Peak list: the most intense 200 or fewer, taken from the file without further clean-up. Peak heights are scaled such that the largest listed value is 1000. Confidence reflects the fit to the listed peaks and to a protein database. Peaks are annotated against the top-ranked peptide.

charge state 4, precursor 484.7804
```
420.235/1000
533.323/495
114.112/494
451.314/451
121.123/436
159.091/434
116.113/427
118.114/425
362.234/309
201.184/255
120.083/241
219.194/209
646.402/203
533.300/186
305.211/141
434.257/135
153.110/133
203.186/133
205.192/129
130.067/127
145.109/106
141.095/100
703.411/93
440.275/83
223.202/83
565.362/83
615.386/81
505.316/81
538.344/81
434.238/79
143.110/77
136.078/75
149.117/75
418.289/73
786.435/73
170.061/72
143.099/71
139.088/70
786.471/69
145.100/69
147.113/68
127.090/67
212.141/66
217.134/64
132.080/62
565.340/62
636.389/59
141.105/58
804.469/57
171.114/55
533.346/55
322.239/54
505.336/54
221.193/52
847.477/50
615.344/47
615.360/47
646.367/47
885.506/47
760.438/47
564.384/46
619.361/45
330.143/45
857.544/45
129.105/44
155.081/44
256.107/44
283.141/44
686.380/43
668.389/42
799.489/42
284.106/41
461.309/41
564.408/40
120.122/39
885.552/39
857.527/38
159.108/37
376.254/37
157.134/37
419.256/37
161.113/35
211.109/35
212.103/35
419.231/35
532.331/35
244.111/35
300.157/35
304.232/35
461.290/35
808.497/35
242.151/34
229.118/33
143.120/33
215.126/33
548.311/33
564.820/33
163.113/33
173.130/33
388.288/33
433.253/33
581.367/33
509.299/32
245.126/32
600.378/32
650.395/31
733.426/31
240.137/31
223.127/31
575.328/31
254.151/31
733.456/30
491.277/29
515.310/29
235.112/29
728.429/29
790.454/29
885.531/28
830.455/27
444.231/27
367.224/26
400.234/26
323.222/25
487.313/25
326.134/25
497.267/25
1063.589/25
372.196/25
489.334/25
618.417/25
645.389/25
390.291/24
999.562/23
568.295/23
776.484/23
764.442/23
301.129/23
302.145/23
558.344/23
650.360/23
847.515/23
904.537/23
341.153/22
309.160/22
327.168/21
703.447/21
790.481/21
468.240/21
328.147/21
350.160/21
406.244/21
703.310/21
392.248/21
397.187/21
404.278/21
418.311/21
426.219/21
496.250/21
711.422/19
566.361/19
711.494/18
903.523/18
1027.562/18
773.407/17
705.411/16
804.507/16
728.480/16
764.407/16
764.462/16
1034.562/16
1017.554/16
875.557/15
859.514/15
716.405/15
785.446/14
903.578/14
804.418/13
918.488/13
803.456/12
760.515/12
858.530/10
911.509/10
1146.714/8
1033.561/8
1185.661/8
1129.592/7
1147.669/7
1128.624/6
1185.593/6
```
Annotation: 114.112 reporter | 116.113 reporter | 118.114 reporter | 120.122 reporter | 159.091 imm W | 212.103 int(GGP) | 301.129 int(WGG) | 305.211 cleaved tag | 367.224 y(4)++ | 420.235 b(1) | 451.314 y(1) | 505.316 a(2) | 515.310 b(2)-H2O | 533.323 b(2) | 565.362 y(2) | 566.361 y(2) isotope | 619.361 y(3)-NH3 | 636.389 y(3) | 646.402 b(3) | 703.411 b(4) | 733.456 y(4) | 786.471 b(5)-H2O | 790.454 y(5) | 804.469 b(5) | 830.455 y(6)-NH3 | 847.477 y(6) | 885.531 b(6)-H2O | 903.523 b(6) | 1033.561 y(7) | 1128.624 b(8)-H2O | 1185.661 b(9)-H2O
Proposed peptides:
1. [+304.2054]-DLLGTVWGGPANK[+304.2054] (prob. 0.99)
Modifications: an iTRAQ 8-plex tag on the N-terminus and an iTRAQ 8-plex tag on K13
Elemental formula: C74[13C]14H142N22[15N]2O24
Monoisotopic mass: 1935.1039 Da
Error: -5.9 ppm
Share of listed intensity explained: 40%
Bonds covered: 12 of 12
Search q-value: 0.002
Species: Felis catus
Order taken from the database: none

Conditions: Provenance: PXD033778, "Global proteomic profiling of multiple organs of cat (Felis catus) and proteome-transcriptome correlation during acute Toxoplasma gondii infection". The origin of the sample is Felis catus. Sample details: time: 7 days post-infection. Proteins were cut into peptides with trypsin. Note that the instrument was TripleTOF 5600.